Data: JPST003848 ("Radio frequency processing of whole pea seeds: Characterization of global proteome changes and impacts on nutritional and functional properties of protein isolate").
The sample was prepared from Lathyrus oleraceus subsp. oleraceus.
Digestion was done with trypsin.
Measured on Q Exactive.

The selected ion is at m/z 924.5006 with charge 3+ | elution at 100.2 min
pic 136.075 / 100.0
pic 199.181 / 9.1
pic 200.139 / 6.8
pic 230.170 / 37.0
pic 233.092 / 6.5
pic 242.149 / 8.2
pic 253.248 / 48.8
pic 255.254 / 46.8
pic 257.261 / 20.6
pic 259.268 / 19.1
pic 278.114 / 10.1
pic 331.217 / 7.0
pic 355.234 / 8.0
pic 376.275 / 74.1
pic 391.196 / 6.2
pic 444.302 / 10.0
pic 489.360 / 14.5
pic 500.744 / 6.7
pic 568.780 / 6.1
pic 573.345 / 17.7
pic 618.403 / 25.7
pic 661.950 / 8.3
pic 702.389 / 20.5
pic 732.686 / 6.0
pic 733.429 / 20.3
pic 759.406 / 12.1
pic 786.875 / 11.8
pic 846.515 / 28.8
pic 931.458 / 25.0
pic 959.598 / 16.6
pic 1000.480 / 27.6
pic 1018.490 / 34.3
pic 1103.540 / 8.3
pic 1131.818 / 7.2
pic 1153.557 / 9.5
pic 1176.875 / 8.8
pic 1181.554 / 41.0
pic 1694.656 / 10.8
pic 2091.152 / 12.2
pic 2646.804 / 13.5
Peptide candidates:
1) (+229.16)-TIEEGGDSYYNLIQLIDELK(+229.16) 99%
Molecular formula: C119[13C]8H201N25[15N]2O41
Cleavages seen: 14 of 19
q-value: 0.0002
Neutral mass: 2770.480 Da
Order not fixed by the main ion series: G6-D7, Y10-Q14
Explained peaks: 136.075 Y immonium, 230.170 cleaved tag, 242.149 IQ internal, 278.114 YN internal, 331.217 b1, 355.234 LIQ internal, 376.275 y1, 391.196 YNL internal, 444.302 b2, 489.360 y2, 573.345 b3, 618.403 y3, 702.389 b4, 733.429 y4, 759.406 b5, 846.515 y5, 931.458 b7, 959.598 y6, 1000.480 b8-H2O, 1018.490 b8, 1153.557 a9, 1181.554 b9